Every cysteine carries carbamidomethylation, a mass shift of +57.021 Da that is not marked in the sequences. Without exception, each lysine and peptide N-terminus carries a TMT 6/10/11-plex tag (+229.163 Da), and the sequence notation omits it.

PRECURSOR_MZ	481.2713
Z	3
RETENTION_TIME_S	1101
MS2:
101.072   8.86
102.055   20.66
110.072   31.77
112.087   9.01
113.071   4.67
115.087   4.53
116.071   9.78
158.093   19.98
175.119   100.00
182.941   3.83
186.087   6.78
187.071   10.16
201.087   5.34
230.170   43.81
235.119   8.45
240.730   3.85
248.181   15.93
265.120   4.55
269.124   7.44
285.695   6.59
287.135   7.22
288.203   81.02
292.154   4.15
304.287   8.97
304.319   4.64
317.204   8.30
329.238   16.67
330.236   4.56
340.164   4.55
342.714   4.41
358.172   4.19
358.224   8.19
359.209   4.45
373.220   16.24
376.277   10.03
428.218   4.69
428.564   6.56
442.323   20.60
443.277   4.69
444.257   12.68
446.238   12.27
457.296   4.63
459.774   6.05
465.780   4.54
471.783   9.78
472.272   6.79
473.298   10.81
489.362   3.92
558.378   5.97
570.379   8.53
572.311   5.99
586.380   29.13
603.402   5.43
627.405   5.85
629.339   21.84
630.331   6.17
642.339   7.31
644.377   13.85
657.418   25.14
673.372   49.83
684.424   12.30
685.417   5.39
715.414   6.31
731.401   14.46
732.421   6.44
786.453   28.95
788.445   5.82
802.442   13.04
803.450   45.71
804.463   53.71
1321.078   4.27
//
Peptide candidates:
1. VIQGGEGQAPTR | confident, 99%
Modifications: only the fixed ones; Calculated mass: 1440.7888 Da; Error: +2.3 ppm; Explained intensity: 32%; Bond coverage: 10 of 11; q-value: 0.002; Taxon: Rattus norvegicus; Observed mass: 1440.792 Da; Specificity: one end was not made by the enzyme; Residues the ladder does not order: P10-T11
Peak labels: 101.07 Q immonium, 102.06 E immonium, 112.09 R-NH3 immonium, 158.09 y(1)-NH3, 175.12 y(1), 230.17 intact tag, 329.24 b(1), 373.22 y(3), 442.32 b(2), 444.26 y(4), 570.38 b(3), 572.31 y(5), 627.41 b(4), 629.34 y(6), 684.42 b(5)

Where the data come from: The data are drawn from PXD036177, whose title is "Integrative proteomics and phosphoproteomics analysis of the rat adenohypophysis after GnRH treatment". This sample is of Rattus norvegicus origin. Conditions of this sample: material: adenohypophysis; multiplexed conditions: negative control and GnRH (gonadorelin) treated. Protein digestion was performed with trypsin. Spectra were recorded on Q Exactive HF using HCD fragmentation.